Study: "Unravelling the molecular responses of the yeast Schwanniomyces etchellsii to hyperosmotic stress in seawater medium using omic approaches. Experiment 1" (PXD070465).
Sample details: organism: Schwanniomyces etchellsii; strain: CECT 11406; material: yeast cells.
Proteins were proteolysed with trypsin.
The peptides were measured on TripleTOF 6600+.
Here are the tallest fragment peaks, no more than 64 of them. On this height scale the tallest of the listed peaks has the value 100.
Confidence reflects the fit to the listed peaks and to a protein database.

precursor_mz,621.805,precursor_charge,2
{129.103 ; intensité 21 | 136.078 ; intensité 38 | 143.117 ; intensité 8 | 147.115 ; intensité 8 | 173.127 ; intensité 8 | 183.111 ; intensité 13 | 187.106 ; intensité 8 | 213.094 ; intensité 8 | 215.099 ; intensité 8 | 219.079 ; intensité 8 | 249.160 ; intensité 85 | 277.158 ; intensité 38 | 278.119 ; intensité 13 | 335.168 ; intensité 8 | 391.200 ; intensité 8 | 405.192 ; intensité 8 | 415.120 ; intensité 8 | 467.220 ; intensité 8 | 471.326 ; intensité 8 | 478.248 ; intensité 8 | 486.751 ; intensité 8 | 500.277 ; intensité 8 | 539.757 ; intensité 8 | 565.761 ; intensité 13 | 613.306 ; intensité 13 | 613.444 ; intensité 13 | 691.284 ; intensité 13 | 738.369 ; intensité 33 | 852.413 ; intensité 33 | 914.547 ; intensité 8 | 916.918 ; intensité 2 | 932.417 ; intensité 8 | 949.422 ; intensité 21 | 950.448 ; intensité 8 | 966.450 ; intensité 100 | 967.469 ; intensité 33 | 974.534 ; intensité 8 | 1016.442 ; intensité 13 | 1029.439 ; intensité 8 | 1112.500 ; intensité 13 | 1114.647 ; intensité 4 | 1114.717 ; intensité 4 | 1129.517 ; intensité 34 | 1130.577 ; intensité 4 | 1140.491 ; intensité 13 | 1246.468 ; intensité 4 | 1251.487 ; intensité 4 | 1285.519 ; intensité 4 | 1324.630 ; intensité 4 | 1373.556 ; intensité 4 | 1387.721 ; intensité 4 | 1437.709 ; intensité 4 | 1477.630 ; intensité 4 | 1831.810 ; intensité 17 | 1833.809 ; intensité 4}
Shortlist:
* LYNNGYLEEK, probability 99%
Modifications: none
Elemental formula: C56H83N13O19
Theoretical neutral mass: 1241.5928 Da
Intensity explained: 61%
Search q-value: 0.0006
Neutral mass: 1241.595 Da
Order taken from the database: G5-L7
Ion assignments: y(1)-18 (129.103) | imm. Y (136.078) | y(1) (147.115) | a(2) (249.160) | b(2) (277.158) | b(3) (391.200) | y(3) (405.192) | y(4)-18 (500.277) | y(6) (738.369) | y(7) (852.413) | y(8)-17 (949.422) | y(8) (966.450) | b(8) (967.469) | y(9)-17 (1112.500) | y(9) (1129.517)